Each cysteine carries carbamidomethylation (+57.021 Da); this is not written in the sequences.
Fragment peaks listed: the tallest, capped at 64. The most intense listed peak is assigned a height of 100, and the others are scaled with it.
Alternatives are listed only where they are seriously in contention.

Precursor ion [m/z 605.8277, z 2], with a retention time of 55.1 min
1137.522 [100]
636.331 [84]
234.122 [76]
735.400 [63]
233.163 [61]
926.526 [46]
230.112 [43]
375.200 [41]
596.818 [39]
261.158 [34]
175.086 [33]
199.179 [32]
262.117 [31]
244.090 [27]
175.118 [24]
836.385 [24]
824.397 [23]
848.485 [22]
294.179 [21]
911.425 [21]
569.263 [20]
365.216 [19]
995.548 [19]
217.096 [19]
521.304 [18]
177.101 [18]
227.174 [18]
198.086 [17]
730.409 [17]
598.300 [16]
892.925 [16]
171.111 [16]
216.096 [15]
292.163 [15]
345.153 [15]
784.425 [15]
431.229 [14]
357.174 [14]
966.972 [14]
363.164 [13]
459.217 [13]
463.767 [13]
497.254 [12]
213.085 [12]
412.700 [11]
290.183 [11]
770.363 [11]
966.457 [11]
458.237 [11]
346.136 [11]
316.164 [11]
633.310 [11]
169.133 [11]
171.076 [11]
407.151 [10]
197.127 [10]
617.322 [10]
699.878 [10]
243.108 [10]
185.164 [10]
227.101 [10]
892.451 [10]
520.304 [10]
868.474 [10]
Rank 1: QSFLVN[Deamidated]GVAFK (prob. 99%)
Elemental formula: C57H87N13O16; Monoisotopic mass: 1209.6394 Da; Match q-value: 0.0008; Protein: T-complex protein 1 subunit eta (PHATRDRAFT_37131, B7G279); Species: Phaeodactylum tricornutum
Peak labels: 198.086 b2-H2O+ | 216.096 b2+ | 261.158 y5++ | 294.179 y2+ | 345.153 b3-H2O+ | 346.136 b3-NH3+ | 363.164 b3+ | 365.216 y3+ | 375.200 int GVAF | 458.237 b4-H2O+ | 459.217 b4-NH3+ | 521.304 y5+ | 596.818 p-H2O++ | 636.331 y6+ | 735.400 y7+ | 848.485 y8+ | 995.548 y9+

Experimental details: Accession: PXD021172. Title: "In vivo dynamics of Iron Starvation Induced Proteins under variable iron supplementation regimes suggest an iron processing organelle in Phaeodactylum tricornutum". The biological material was derived from Phaeodactylum tricornutum. Experimental condition: material: cells. The peptides come from proteins digested with trypsin. The mass spectrometer was Q Exactive Plus.